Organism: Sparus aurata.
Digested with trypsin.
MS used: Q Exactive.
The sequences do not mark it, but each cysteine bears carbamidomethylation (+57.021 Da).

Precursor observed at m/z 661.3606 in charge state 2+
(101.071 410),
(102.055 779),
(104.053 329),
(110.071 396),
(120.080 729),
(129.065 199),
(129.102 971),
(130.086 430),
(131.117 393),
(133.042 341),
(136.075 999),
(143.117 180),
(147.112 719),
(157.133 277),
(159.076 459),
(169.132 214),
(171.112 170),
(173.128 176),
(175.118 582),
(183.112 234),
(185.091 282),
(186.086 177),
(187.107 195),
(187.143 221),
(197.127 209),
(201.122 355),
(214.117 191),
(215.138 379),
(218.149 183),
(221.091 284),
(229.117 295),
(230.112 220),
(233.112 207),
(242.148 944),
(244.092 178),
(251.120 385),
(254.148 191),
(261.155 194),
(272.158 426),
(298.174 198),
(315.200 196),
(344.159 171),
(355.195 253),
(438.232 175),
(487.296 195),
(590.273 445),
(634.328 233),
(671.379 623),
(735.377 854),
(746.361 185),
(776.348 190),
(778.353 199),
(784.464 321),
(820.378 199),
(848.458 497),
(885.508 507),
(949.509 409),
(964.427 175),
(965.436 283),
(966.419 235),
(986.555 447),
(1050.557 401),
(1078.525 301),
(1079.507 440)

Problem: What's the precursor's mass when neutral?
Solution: 1320.707 Da, which is the difference m/z − 1.00728 multiplied by 2.

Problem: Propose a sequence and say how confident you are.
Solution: TGLTTLTM[Oxidation]IQAR (confidence 99%)

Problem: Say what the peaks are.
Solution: 735.377 (y6) | 671.379 (y6-CH4SO) | 175.118 (y1) | 885.508 (y8-CH4SO) | 848.458 (y7) | 159.076 (b2) | 986.555 (y9-CH4SO) | 272.158 (b3) | 101.071 (Q immonium) | 949.509 (y8) | 1050.557 (y9) | 104.053 (M immonium) | 784.464 (y7-CH4SO) | 355.195 (b4-H2O) | 634.328 (y5) | 487.296 (y4) | 254.148 (b3-H2O)

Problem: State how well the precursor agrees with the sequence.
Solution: Calculated m/z: 661.3608; error: -0.4 ppm.